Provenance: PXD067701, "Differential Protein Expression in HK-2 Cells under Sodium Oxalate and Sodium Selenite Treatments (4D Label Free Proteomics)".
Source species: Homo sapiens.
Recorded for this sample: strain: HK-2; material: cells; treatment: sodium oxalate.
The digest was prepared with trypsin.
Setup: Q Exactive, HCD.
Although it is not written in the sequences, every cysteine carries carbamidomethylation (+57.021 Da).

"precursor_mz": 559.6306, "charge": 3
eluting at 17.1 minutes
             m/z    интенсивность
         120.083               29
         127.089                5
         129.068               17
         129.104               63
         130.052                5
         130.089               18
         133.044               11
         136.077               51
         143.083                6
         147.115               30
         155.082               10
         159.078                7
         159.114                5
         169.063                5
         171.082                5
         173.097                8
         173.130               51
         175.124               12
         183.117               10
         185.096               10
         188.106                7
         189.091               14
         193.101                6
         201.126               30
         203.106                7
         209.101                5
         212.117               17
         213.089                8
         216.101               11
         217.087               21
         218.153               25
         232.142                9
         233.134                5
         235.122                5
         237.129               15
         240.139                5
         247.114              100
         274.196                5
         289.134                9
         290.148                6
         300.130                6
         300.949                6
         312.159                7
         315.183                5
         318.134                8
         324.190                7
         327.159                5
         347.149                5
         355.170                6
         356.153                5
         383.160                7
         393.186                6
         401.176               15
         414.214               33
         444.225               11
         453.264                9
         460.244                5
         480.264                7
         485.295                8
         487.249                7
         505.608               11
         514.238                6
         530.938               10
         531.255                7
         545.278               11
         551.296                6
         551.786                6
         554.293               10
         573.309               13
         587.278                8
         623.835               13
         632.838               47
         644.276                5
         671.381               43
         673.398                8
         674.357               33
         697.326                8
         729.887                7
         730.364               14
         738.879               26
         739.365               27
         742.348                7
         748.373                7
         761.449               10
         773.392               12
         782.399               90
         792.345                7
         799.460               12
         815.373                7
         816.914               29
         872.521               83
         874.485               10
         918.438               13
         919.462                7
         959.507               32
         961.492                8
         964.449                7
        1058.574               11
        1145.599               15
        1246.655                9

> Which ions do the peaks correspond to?
147.115 y1 +K; 218.153 y2 +A; 159.114 y3++ +V; 671.381 y6 +PEQ; 799.460 y7 +K; 959.507 y8 +C; 480.264 y8++; 1058.574 y9 +V; 1145.599 y10 +S; 573.309 y10++; 1246.655 y11 +T; 623.835 y11++; 674.357 y12++ +T; 738.879 y13++ +E; 782.399 y14++ +S; 201.126 b2 +IS; 730.364 b13++; 129.104 y1-H2O; 130.089 y1-NH3; 729.887 y13-H2O++; 773.392 y14-H2O++; 183.117 b2-H2O; 312.159 b3-H2O; 173.130 a2; 318.134 internal-SET; 133.044 imm. C(cam)

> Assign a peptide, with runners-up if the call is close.
ISETTSVCKPEQVAK
Conf.: high, 99%

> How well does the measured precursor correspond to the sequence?
Taking 559.6223 as the calculated m/z, the error equals +14.8 ppm.

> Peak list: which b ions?
b2 and b13.

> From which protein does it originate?
3-ketodihydrosphingosine reductase (KDSR, Q06136), residues 238 to 252.